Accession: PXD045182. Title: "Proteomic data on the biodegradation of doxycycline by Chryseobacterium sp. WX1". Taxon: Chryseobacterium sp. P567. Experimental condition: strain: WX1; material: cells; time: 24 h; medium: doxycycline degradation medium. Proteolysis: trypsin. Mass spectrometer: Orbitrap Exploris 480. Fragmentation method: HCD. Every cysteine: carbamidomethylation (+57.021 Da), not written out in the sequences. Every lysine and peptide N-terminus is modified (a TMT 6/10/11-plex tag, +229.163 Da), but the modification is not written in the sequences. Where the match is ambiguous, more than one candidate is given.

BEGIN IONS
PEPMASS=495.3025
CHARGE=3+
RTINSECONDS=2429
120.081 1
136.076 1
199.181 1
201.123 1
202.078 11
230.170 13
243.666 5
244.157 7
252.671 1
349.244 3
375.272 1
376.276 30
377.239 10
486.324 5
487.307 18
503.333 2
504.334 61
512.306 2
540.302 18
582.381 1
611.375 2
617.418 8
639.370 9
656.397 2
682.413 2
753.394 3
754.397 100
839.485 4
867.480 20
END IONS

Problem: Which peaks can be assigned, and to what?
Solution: imm F 120.081, imm Y 136.076, cleaved tag 230.170, y2-NH3^2 244.157, y2^2 252.671, a1 349.244, y1 376.276, b1 377.239, y2-H2O 486.324, y2-NH3 487.307, y2 504.334, a2 512.306, b2 540.302, a3 611.375, y3 617.418, b3 639.370, b4 754.397, a5 839.485, b5 867.480

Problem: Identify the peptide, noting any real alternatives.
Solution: FYVDLIQK
Match probability: 0.99